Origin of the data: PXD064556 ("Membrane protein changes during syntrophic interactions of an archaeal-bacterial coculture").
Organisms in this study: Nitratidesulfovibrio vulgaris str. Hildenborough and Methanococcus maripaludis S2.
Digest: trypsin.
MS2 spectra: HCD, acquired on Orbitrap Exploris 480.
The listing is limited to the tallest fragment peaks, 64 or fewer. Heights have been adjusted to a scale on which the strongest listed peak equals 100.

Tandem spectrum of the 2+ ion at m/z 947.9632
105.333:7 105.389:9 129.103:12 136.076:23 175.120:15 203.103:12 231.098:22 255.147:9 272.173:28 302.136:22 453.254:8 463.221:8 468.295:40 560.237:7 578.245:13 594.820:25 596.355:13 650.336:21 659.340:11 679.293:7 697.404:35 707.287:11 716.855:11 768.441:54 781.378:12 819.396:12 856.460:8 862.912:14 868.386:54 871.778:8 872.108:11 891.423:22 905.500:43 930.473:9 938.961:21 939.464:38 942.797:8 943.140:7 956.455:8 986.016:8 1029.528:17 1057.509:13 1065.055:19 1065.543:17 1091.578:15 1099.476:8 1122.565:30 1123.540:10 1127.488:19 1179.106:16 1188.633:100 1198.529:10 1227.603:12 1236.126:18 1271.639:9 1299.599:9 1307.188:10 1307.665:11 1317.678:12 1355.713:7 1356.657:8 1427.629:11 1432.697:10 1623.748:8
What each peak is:
136.076,Imm-Y
175.120,y_1
255.147,y_2-17
272.173,y_2
453.254,y_8^2
463.221,b_4
468.295,y_4
560.237,b_5-18
578.245,b_5
594.820,y_10^2
596.355,y_5
650.336,y_11-18^2
659.340,y_11^2
679.293,a_6
697.404,y_6
707.287,b_6
716.855,y_12^2
768.441,y_7
781.378,y_13^2
862.912,y_14^2
891.423,y_15^2
905.500,y_8
938.961,prec-18^2
939.464,prec-18^2 M+1
1091.578,y_9
1127.488,b_9
1188.633,y_10
1198.529,b_10
1317.678,y_11
1427.629,b_12
1432.697,y_12
1623.748,b_14
First choice: IGYEDEPWHATQPVPR
Estimated probability: 99%
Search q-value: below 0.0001; Organism: Nitratidesulfovibrio vulgaris; Neutral mass: 1893.912 Da; Stretches of unproven order: P13-V14
Another precursor seems to contribute: TEAANLDASMQKEVGIKTHFATMGHR (3+, m/z 948.47): b_2 231.098, b_3 302.136, y_7 819.396, y_8 956.455, y_9 1057.509, y_12 1355.713